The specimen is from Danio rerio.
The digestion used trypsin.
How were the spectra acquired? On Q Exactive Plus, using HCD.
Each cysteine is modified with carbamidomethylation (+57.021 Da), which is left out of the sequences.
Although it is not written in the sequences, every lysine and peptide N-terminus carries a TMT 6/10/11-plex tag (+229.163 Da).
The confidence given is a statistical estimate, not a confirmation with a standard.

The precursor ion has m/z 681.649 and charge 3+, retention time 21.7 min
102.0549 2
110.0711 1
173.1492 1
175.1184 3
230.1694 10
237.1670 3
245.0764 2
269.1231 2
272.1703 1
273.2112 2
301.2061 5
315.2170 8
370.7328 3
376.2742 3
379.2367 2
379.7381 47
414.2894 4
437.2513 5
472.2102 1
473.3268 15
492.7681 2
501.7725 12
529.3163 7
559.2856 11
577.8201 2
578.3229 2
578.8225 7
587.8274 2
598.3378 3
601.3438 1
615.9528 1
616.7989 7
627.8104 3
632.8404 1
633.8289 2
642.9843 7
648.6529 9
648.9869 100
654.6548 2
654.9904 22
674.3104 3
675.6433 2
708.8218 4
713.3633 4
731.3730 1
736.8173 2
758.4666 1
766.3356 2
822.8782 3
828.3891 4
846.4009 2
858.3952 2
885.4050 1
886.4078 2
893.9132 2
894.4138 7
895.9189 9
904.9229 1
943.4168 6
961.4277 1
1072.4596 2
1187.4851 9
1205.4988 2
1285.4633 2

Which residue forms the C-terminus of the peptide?
The residue is lysine (K).

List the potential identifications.
ALDS[+79.9663]DDDEDERPK
Reliability: 0.99

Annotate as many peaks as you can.
| m/z | ion |
|---|---|
| 376.27 | y1 |
| 473.33 | y2 |
| 237.17 | y2^2+ |
| 315.22 | y3^2+ |
| 758.47 | y4 |
| 379.74 | y4^2+ |
| 437.25 | y5^2+ |
| 501.77 | y6^2+ |
| 559.29 | y7^2+ |
| 616.80 | y8^2+ |
| 674.31 | y9^2+ |
| 301.21 | b1 |
| 414.29 | b2 |
| 529.32 | b3 |
| 1285.46 | b9 |
| 370.73 | y4-18^2+ |
| 492.77 | y6-18^2+ |
| 708.82 | y10-98^2+ |
| 766.34 | y11-98^2+ |
| 822.88 | y12-98^2+ |
| 598.34 | b4-98 |
| 713.36 | b5-98 |
| 828.39 | b6-98 |
| 943.42 | b7-98 |
| 1072.46 | b8-98 |
| 1187.49 | b9-98 |
| 736.82 | b11-98^2+ |
| 273.21 | a1 |
| 648.99 | prec-98^3+ |
| 675.64 | prec-18^3+ |
| 245.08 | internal DE |
| 102.05 | imm. E |
| 230.17 | whole tag |

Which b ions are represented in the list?
b1, b2, b3 and b9.

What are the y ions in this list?
y1, y2, y3, y4, y5, y6, y7, y8 and y9.

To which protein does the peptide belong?
Protein IWS1 homolog isoform X1 (iws1, A0A8M1RRH3), residues 301 to 313.

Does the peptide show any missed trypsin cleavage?
No missed cleavages.